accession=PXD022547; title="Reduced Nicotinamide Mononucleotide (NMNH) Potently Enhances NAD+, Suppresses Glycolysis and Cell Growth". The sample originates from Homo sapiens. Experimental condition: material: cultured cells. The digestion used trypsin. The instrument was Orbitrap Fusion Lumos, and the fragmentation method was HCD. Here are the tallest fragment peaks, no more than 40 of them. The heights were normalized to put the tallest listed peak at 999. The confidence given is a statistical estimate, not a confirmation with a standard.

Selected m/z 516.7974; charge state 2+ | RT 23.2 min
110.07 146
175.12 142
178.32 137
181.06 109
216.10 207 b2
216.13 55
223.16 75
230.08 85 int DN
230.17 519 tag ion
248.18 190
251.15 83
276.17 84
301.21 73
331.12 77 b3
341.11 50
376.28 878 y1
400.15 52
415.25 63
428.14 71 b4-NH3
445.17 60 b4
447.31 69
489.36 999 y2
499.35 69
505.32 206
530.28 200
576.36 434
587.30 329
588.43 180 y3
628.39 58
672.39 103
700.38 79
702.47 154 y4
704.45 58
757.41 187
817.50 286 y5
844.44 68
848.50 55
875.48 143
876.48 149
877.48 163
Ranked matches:
  SQDNVIK(tmt) | 98%
Mods: a TMT 6/10/11-plex tag on K7; Formula: C41[13C]4H78N11[15N]O15; Precursor mass error: -1.1 ppm; Matched intensity: 49%; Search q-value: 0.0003; From protein: Exportin-2 (CSE1L, P55060); Protein's organism: Homo sapiens; Observed mass: 1031.580 Da